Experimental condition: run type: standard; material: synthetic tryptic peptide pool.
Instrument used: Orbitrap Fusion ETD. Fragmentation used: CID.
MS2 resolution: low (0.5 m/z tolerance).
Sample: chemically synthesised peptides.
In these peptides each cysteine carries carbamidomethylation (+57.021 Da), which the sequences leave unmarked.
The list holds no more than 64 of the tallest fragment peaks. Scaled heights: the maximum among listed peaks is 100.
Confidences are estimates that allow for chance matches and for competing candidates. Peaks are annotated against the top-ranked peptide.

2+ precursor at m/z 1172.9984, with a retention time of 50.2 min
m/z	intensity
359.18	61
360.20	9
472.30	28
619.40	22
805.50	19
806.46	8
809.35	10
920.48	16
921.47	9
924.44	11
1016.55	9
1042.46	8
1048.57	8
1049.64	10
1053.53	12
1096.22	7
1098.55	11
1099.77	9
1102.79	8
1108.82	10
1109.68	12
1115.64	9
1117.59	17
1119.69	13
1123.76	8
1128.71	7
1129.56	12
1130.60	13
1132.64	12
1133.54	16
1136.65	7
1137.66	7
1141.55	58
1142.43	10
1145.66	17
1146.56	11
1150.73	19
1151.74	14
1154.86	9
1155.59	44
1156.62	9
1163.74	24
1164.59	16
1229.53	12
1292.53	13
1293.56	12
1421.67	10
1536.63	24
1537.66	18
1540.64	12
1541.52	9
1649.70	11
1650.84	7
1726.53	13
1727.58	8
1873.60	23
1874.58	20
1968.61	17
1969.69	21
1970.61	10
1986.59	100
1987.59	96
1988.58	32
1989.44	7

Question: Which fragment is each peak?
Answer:
| m/z | ion |
|---|---|
| 359.18 | y3+ +PSR |
| 472.30 | y4+ +I |
| 619.40 | y5+ +F |
| 805.50 | y6+ +W |
| 920.48 | y7+ +D |
| 1048.57 | y8+ +Q |
| 1292.53 | y10+ +ED |
| 1421.67 | y11+ +E |
| 1536.63 | y12+ +D |
| 1649.70 | y13+ +L |
| 809.35 | b6+ |
| 924.44 | b7+ +D |
| 1053.53 | b8+ +E |
| 1540.64 | b12+ |
| 1726.53 | b13+ +W |
| 1873.60 | b14+ +F |
| 1986.59 | b15+ +I |
| 360.20 | y3+ 13C |
| 806.46 | y6+ 13C |
| 921.47 | y7+ 13C |
| 1293.56 | y10+ 13C |
| 1537.66 | y12+ 13C |
| 1541.52 | b12+ 13C |
| 1650.84 | y13+ 13C |
| 1727.58 | b13+ 13C |
| 1874.58 | b14+ 13C |
| 1987.59 | b15+ 13C |

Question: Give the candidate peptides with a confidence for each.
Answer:
1. CFQEMLDEEDQDWFIPSR	almost certain

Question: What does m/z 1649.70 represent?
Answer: m/z 1649.70, ion y13+, the last 13 residues (LDEEDQDWFIPSR), charge 1+.